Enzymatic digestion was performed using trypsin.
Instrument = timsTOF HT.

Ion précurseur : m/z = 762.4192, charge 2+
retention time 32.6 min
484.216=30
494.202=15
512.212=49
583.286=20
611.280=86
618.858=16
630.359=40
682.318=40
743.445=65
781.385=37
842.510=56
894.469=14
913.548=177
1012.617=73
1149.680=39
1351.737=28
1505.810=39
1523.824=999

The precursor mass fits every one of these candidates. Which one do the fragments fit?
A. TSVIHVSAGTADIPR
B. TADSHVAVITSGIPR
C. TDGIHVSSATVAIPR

It's B: TADSHVAVITSGIPR. b and y ions matched: 0 for A, 13 for B and 0 for C.

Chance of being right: 0.99
Matched peaks: a(5) at 484.22, b(5)-H2O at 494.20, b(5) at 512.21, a(6) at 583.29, b(6) at 611.28, y(12)++ at 618.86, y(6) at 630.36, b(7) at 682.32, y(7) at 743.45, b(8) at 781.39, y(8) at 842.51, b(9) at 894.47, y(9) at 913.55, y(10) at 1012.62, y(11) at 1149.68, y(13) at 1351.74, prec at 1523.82